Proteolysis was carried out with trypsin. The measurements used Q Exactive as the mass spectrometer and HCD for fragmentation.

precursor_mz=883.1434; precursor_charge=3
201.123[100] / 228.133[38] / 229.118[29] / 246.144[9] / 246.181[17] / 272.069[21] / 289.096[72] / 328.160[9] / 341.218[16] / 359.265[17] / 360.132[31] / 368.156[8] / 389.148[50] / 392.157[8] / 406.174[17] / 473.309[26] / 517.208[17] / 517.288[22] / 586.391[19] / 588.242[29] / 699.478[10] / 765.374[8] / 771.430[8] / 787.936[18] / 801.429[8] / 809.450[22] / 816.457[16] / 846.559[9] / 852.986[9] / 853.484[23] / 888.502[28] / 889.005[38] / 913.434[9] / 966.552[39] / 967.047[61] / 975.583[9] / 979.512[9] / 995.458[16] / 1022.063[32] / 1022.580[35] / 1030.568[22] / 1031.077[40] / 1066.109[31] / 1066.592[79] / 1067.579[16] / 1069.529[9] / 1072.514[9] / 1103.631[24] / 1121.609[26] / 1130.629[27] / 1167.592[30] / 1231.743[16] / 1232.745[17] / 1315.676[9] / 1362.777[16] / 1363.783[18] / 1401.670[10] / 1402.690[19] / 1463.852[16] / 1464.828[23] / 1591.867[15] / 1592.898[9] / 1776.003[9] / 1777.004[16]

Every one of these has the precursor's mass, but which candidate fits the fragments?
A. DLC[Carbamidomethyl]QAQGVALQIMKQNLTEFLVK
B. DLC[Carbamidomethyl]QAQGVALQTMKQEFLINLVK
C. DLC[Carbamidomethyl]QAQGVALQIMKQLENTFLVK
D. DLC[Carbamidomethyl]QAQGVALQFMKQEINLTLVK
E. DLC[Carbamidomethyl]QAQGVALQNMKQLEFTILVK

Option B.

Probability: 90%
Fragment ions: 201.123 -> a2, 228.133 -> internal IN, 229.118 -> b2, 246.181 -> y2, 289.096 -> internal C[Carbamidomethyl]Q, 328.160 -> internal QAQ, 341.218 -> internal LIN, 359.265 -> y3, 360.132 -> internal C[Carbamidomethyl]QA, 389.148 -> b3, 473.309 -> y4, 517.208 -> b4, 586.391 -> y5, 588.242 -> b5, 699.478 -> y6, 787.936 -> y13-NH3++, 846.559 -> y7, 852.986 -> y14++, 888.502 -> y15++, 889.005 -> y15++ iso1, 966.552 -> y17++, 967.047 -> y17++ iso1, 975.583 -> y8, 1022.063 -> y18-NH3++, 1030.568 -> y18++, 1031.077 -> y18++ iso1, 1066.109 -> y19++, 1103.631 -> y9, 1121.609 -> y20-NH3++, 1231.743 -> y10, 1232.745 -> y10 iso1, 1362.777 -> y11, 1363.783 -> y11 iso1, 1463.852 -> y12, 1591.867 -> y13, 1776.003 -> y15, 1777.004 -> y15 iso1